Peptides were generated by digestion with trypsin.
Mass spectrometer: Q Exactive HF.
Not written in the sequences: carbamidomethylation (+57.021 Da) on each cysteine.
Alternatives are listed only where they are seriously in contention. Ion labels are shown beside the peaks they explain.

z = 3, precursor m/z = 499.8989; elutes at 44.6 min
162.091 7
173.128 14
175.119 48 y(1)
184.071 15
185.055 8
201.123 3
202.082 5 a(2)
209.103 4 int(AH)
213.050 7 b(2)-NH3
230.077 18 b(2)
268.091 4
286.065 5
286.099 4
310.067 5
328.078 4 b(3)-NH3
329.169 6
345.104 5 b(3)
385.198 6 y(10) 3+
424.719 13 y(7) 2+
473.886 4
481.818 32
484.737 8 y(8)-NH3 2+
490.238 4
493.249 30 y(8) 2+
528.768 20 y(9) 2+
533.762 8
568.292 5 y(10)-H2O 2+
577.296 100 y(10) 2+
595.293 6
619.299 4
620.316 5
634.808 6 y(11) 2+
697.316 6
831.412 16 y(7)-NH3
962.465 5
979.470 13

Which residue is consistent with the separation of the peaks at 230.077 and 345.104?
The match is aspartate (D): gap 115.027, residue mass 115.027.

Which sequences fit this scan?
NDDPAHASRPFDR
Probability: 0.99